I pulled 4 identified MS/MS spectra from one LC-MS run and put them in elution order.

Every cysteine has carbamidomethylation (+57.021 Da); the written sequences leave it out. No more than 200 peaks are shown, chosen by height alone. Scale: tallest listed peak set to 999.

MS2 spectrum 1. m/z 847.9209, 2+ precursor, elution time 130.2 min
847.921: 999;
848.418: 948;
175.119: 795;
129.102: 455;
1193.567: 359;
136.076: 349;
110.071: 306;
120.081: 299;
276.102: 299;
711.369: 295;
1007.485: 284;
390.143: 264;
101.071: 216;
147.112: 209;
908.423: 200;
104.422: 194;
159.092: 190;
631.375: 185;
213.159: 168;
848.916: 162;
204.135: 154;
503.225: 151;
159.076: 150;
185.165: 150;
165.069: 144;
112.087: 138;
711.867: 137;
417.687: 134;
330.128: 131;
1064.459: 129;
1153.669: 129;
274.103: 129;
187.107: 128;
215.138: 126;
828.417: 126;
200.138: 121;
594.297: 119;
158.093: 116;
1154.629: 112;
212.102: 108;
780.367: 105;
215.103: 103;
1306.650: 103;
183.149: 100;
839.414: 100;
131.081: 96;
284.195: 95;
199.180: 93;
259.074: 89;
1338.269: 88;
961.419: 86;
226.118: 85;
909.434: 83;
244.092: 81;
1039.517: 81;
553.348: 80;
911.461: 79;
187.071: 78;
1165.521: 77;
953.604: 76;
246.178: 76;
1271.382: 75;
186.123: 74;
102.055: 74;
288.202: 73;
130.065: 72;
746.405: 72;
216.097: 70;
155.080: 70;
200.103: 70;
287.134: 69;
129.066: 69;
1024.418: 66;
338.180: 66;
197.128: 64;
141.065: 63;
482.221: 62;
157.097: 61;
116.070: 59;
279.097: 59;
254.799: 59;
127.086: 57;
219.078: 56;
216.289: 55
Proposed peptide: SADYENIRDTIIER 0.90
Mods: none
Precursor mass error: +0.1 ppm
Explained intensity: 39%
Protein match: Transcriptional regulator, TetR family (L490_2983, A0ABR4RCE3)
Species: Bordetella bronchiseptica
Fragment assignments: immonium E (102.055), immonium R-NH3 (112.087), a(2) (131.081), immonium Y (136.076), b(2)-H2O (141.065), y(1)-NH3 (158.093), b(2) (159.076), y(1) (175.119), b(3) (274.103), y(2)-NH3 (287.134), y(5) (631.375), y(11)²⁺ (711.369), y(11)²⁺ 13C (711.867), y(6) (746.405), parent-NH3²⁺ (839.414), parent²⁺ (847.921), parent²⁺ 13C (848.418), parent²⁺ 13C2 (848.916), b(9) (1064.459), b(10) (1165.521)
Probably mixed in: M[+15.9949]QNIWVQADQQYR (2+, m/z 848.40): b(2) (276.102), y(2) (338.180), b(3) (390.143), b(4) (503.225), y(4) (594.297), y(7) (908.423), y(8) (1007.485), y(9) (1193.567), y(10) (1306.650)

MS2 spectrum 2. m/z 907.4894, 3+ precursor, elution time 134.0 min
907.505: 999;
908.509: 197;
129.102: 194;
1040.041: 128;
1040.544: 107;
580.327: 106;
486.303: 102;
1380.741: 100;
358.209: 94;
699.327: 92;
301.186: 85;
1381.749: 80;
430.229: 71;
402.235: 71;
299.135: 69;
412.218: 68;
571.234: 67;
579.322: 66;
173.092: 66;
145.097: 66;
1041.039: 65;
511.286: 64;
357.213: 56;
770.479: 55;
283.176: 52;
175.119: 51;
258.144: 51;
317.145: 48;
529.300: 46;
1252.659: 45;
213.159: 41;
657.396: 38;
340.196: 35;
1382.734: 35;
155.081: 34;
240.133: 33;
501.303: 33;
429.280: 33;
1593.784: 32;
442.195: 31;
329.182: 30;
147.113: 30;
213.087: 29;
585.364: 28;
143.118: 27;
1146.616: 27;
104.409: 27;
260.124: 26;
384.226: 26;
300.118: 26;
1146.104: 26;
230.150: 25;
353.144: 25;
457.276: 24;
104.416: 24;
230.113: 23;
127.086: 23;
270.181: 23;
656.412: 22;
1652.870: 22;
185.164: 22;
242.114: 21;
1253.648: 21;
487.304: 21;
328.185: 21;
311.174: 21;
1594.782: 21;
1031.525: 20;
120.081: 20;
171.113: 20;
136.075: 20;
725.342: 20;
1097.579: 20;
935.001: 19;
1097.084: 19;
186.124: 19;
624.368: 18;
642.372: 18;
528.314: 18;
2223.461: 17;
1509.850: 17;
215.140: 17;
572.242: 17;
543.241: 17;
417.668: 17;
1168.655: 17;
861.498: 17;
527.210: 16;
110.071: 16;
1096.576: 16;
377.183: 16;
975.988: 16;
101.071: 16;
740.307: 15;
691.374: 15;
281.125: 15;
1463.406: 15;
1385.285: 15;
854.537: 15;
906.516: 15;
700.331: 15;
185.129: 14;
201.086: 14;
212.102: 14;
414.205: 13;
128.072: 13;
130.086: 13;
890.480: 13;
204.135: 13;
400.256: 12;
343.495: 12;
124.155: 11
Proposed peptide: TASGIVIPDSAAEKPDQGEVVAVGPGKK 0.99
Mods: none
Precursor mass error: +2.6 ppm
Explained intensity: 46%
Protein match: Co-chaperonin GroES (groES, P0A340)
Species: Bordetella bronchiseptica
Fragment assignments: immonium Q (101.071), y(1)-H2O (129.102), y(1)-NH3 (130.086), a(2) (145.097), y(1) (147.113), b(2)-H2O (155.081), b(2) (173.092), internal GPG (212.102), y(4)²⁺ (215.140), internal SAA (230.113), internal SGI-H2O (240.133), b(3)-H2O (242.114), internal SGI (258.144), b(3) (260.124), internal GIV (270.181), internal PGK (283.176), b(4)-H2O (299.135), internal PDS (300.118), b(4) (317.145), internal EVV (328.185), internal AEK (329.182), internal GPGK (340.196), internal SGIV (357.213), a(5) (402.235), b(5)-H2O (412.218), y(4) (429.280), b(5) (430.229), internal PDSAA (442.195), y(5) (486.303), y(5) 13C (487.304), a(6) (501.303), b(6)-H2O (511.286), internal PDQGE (527.210), b(6) (529.300), internal PDSAAE (571.234), internal PDSAAE 13C (572.242), y(6) (585.364), b(7)-H2O (624.368), b(7) (642.372), y(7) (656.412), y(9) (854.537), y(18)²⁺ (890.480), y(21)-NH3²⁺ (1031.525), y(21)²⁺ (1040.041), y(21)²⁺ 13C (1040.544), y(21)²⁺ 13C2 (1041.039), y(22)²⁺ (1096.576), y(22)²⁺ 13C (1097.084), y(22)²⁺ 13C2 (1097.579), y(23)²⁺ (1146.104), y(23)²⁺ 13C (1146.616), y(12) (1168.655), y(14) (1380.741), y(14) 13C (1381.749)

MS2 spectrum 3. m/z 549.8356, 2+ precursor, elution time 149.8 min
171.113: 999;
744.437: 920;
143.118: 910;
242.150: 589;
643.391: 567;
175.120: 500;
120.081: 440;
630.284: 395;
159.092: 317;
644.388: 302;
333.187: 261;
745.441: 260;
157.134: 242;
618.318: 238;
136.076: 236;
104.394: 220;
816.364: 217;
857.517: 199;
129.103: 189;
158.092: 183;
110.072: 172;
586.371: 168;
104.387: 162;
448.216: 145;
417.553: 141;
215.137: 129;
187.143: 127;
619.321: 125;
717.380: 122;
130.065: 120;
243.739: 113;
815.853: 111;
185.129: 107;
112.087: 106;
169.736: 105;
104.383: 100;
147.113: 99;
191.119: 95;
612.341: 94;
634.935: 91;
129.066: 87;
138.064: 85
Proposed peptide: GIALTGGGALLR 0.99
Mods: none
Precursor mass error: +0.9 ppm
Explained intensity: 56%
Protein match: Cell shape-determining protein MreB (mreB, A0ABR4RLT1)
Species: Bordetella bronchiseptica
Fragment assignments: immonium R-NH3 (112.087), internal GA (129.066), a(2) (143.118), internal IA-CO (157.134), y(1)-NH3 (158.092), b(2) (171.113), y(1) (175.120), internal IA (185.129), internal LT-CO (187.143), internal LT (215.137), b(3) (242.150), y(6) (586.371), y(7) (643.391), y(8) (744.437), y(8) 13C (745.441), y(9) (857.517)

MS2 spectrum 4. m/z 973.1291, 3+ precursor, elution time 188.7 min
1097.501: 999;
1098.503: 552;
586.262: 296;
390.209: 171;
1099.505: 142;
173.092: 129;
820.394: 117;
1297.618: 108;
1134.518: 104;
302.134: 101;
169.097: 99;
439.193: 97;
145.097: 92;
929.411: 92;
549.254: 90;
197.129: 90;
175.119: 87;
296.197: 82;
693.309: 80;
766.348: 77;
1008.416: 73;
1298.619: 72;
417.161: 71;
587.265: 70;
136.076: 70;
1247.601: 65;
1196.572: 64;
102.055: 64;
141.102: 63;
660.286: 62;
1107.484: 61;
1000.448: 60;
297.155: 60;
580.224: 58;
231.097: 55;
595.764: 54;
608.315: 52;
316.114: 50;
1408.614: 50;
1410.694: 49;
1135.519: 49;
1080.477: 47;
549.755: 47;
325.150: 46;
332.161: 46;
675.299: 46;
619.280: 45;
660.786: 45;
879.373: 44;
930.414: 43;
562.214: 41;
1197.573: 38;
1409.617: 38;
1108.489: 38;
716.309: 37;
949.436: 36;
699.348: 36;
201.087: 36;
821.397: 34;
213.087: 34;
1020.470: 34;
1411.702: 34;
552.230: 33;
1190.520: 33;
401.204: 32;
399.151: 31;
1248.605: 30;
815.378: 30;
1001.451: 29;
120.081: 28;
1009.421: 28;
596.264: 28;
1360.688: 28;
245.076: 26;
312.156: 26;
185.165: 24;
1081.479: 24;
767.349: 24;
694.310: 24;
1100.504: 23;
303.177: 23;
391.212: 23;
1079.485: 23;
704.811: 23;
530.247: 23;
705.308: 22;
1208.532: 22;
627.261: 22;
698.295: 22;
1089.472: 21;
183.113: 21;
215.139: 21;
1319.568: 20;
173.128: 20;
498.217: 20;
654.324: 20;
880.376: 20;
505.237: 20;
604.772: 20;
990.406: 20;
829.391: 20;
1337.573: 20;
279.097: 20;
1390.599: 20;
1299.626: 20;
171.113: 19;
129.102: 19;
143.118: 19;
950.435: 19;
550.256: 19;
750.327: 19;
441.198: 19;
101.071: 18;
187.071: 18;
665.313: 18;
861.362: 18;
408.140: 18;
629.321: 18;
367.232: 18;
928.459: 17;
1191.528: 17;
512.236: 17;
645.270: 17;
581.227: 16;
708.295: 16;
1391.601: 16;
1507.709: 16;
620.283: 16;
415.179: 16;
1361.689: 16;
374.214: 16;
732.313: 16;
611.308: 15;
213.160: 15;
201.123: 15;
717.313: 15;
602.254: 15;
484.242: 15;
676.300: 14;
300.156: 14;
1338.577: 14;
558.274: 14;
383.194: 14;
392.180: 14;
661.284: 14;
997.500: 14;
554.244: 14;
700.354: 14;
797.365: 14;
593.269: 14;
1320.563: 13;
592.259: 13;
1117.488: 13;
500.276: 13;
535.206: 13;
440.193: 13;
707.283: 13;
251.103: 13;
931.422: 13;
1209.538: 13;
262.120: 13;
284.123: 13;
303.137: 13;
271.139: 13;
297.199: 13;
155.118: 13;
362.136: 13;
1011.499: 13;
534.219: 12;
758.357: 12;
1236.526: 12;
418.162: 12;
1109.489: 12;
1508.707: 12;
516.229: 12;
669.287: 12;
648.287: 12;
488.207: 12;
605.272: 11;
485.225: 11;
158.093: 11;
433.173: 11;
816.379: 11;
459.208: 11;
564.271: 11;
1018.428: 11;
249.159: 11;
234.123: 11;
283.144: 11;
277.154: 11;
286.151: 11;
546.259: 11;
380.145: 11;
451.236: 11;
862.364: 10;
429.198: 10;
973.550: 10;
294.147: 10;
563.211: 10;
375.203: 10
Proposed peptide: TAEDYLGEEVTEAVITVPAYFNDSQR 0.99
Mods: none
Precursor mass error: -0.4 ppm
Explained intensity: 70%
Protein match: Chaperone protein DnaK (dnaK, Q7WGI4)
Species: Bordetella bronchiseptica
Fragment assignments: immonium Q (101.071), immonium E (102.055), immonium F (120.081), immonium Y (136.076), internal PA-CO (141.102), internal LG-CO (143.118), a(2) (145.097), y(1)-NH3 (158.093), internal PA (169.097), internal LG (171.113), b(2) (173.092), internal VT-CO (173.128), y(1) (175.119), internal VT-H2O (183.113), internal VI-CO (185.165), internal GE (187.071), internal VP (197.129), internal AE (201.087), internal VT (201.123), internal TE-H2O (213.087), internal VI (213.160), internal IT (215.139), internal TE (231.097), internal FN-CO (234.123), internal ED (245.076), internal YL-CO (249.159), internal DY-CO (251.103), internal FN (262.120), internal YL (277.154), internal DY (279.097), b(3)-H2O (284.123), y(2)-NH3 (286.151), internal LGE (300.156), b(3) (302.134), b(3) 13C (303.137), y(2) (303.177), internal AED (316.114), internal PAY (332.161), y(3) (390.209), y(3) 13C (391.212), internal DYL (392.180), b(4)-H2O (399.151), internal VTEA (401.204), internal EDY (408.140), internal GEEV (415.179), b(4) (417.161), b(4) 13C (418.162), internal LGEE (429.198), internal EEVT (459.208), y(4)-NH3 (488.207), y(4) (505.237), y(9)²⁺ (549.254), y(9)²⁺ 13C (549.755), y(9)²⁺ 13C2 (550.256), a(5) (552.230), b(5)-H2O (562.214), b(5) (580.224), b(5) 13C (581.227), internal PAYFN (593.269), y(5)-NH3 (602.254), y(5) (619.280), y(5) 13C (620.283), a(6) (665.313), b(6)-H2O (675.299), b(6)-H2O 13C (676.300), b(6) (693.309), b(6) 13C (694.310), internal PAYFND (708.295), b(7)-H2O (732.313), b(7) (750.327), y(6) (766.348), y(6) 13C (767.349), b(8)-H2O (861.362), b(8)-H2O 13C (862.364), b(8) (879.373), b(8) 13C (880.376), y(7) (929.411), y(7) 13C (930.414), y(7) 13C2 (931.422), b(9)-H2O (990.406), y(8) (1000.448), y(8) 13C (1001.451), b(9) (1008.416), b(9) 13C (1009.421), y(18)-NH3²⁺ (1011.499), y(9)-H2O (1079.485), y(9)-NH3 (1080.477), y(9)-NH3 13C (1081.479), b(10)-H2O (1089.472), y(9) (1097.501), y(9) 13C (1098.503), y(9) 13C2 (1099.505), y(9) 13C3 (1100.504), b(10) (1107.484), b(10) 13C (1108.489), b(10) 13C2 (1109.489), b(11)-H2O (1190.520), b(11)-H2O 13C (1191.528), y(10) (1196.572), y(10) 13C (1197.573), b(11) (1208.532), b(11) 13C (1209.538), y(11) (1297.618), y(11) 13C (1298.619), y(11) 13C2 (1299.626), b(12)-H2O (1319.568), b(12)-H2O 13C (1320.563), b(12) (1337.573), b(12) 13C (1338.577), b(13)-H2O (1390.599), b(13)-H2O 13C (1391.601), b(13) (1408.614), b(13) 13C (1409.617), y(12) (1410.694), y(12) 13C (1411.702)

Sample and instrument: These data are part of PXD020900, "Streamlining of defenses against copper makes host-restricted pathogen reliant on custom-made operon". The sample comes from Bordetella bronchiseptica. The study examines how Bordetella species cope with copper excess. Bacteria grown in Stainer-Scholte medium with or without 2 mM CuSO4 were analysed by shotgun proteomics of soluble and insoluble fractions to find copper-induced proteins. Experimental condition: material: cells; medium: Stainer-Scholte medium. The peptides result from digestion with trypsin. Recorded on Q Exactive.